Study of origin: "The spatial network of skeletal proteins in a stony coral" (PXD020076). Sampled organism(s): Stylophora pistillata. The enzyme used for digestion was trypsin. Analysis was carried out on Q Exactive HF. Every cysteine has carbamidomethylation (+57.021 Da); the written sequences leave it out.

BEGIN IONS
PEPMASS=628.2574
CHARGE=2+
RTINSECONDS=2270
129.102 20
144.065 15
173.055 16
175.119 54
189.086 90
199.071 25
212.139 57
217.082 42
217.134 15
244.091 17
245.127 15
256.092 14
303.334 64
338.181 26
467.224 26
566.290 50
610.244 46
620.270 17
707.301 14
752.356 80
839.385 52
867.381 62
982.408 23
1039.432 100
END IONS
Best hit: DTGDN[Deamidated]GEVEYR
Probability correct: 0.99
PTMs: deamidation on N5
Chemical formula: C50H74N14O24
Error: +0.2 ppm
Bond coverage: 8 of 10
Protein match: Protocadherin Fat 4 (FAT4, A0A2B4T2G2)
Taxon: Stylophora pistillata
Precursor neutral mass: 1254.500 Da
Order taken from the database: D1-T2, G6-E7
Fragment matches: y1 (175.119); y2 (338.181); y3 (467.224); y4 (566.290); y6 (752.356); y7 (867.381); y8 (982.408); y9 (1039.432); b2 (217.082); b2-H2O (199.071); b3-H2O (256.092); a2 (189.086); int GD (173.055)